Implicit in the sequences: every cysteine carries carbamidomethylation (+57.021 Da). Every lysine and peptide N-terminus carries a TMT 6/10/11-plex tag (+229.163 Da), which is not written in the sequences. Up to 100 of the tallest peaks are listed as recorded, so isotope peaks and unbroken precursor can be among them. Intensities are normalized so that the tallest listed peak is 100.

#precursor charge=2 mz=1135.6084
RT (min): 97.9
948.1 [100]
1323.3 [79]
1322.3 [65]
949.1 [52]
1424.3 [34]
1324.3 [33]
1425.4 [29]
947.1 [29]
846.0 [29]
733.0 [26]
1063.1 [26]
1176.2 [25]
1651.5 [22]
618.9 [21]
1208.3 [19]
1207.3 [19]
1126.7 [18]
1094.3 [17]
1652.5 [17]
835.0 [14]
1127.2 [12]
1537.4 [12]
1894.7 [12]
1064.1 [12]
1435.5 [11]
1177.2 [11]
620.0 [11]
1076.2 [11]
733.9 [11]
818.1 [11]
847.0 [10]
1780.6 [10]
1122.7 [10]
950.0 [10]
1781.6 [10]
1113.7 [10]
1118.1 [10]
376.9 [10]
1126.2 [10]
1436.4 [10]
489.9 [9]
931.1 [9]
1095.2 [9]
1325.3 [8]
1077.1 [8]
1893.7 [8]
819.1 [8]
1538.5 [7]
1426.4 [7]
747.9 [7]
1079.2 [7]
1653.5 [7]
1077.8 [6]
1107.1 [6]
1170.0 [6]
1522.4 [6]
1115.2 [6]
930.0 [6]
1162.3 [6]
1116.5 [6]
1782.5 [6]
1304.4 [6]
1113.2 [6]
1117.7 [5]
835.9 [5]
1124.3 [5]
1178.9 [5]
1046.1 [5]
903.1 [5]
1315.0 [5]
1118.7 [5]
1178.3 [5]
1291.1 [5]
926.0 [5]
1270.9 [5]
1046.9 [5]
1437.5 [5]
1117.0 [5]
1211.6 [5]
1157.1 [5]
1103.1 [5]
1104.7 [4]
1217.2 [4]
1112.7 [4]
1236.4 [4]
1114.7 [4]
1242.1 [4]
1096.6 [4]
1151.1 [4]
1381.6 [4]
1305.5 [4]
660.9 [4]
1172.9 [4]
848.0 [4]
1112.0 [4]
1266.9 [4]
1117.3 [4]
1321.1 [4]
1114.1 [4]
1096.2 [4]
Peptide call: FLENLTFLDLSSNQLMR - almost certain, 99%
Formula: C99[13C]4H165N24[15N]O30S
Intensity explained: 72%
Bond coverage: 12 of 16
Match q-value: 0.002
Taxon: Homo sapiens
Order not shown by the fragments: N13-R17
Annotation:
  376.9 b1
  489.9 b2
  618.9 b3
  620.0 b3 isotope
  660.9 y5
  733.0 b4
  733.9 b4 isotope
  747.9 y6
  818.1 a5
  835.0 y7
  835.9 y7 isotope
  846.0 b5
  847.0 b5 isotope
  931.1 y8-NH3
  947.1 b6
  948.1 y8
  949.1 y8 isotope
  1046.1 y9-NH3
  1063.1 y9
  1064.1 y9 isotope
  1076.2 b7-H2O
  1077.1 b7-H2O isotope
  1094.3 b7
  1095.2 b7 isotope
  1126.2 p-H2O++
  1176.2 y10
  1177.2 y10 isotope
  1207.3 b8
  1304.4 b9-H2O
  1305.5 b9-H2O isotope
  1322.3 b9
  1323.3 y11
  1324.3 y11 isotope
  1424.3 y12
  1425.4 y12 isotope
  1435.5 b10
  1436.4 b10 isotope
  1522.4 b11
  1537.4 y13
  1538.5 y13 isotope
  1651.5 y14
  1652.5 y14 isotope
  1780.6 y15
  1781.6 y15 isotope
  1893.7 y16

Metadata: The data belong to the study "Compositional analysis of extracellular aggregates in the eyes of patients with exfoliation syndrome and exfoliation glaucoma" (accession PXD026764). This sample is of Homo sapiens origin. Capsules decellularized, lysed in SDS, S-trap trypsin digestion, TMT 11-plex labeling, pH 9 reversed-phase step elution by ACN percentage, then low-pH C18 nanoLC on Orbitrap Fusion with MS3 reporter detection. Digestion protease: trypsin. Instrument used: Orbitrap Fusion. Fragmentation used: CID. The fragment scans are low resolution (about ±0.5 m/z).